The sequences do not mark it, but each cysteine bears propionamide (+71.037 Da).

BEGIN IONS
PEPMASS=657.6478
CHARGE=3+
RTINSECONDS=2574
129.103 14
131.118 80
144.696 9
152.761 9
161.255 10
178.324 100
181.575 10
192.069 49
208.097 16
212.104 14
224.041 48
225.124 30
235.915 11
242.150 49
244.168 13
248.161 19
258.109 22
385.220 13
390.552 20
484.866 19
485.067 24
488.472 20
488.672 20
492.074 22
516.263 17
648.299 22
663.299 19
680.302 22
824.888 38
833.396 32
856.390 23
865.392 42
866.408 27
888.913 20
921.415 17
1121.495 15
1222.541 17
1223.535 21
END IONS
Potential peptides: {"LQEAGIHTCNGLM[+15.9949]MHTK": 0.90, "LQEAGIHTCNGLMM[+15.9949]HTK": 0.10}
Mods: oxidation on M13; Formula: C81H135N25O26S3; Calculated monoisotopic mass: 1969.9172 Da; Error: +2.2 ppm; Explained intensity: 39%; Cleavages seen: 9 of 16; Neutral mass: 1969.922 Da; Stretches of unproven order: L1-Q2, E3-I6, C9-N10, G11-L12, T16-K17
Explained peaks (best match): 129.103 (y1-H2O), 225.124 (b2-NH3), 242.150 (b2), 248.161 (y2), 258.109 (EAG internal), 385.220 (y3), 516.263 (y4), 648.299 (y11-CH4SO(2+)), 663.299 (y5), 680.302 (y11(2+)), 833.396 (y7), 856.390 (y15-H2O(2+)), 865.392 (y15(2+)), 1121.495 (y9), 1222.541 (y10), 1223.535 (y10+i)

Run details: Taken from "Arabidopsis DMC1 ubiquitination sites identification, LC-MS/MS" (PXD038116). Sample conditions: organism: Arabidopsis thaliana; material: recombinant DMC1 protein purified from Escherichia coli; treatment: in vitro ubiquitination assay. Peptides were produced with trypsin as the protease. Data acquired on Orbitrap Fusion Lumos.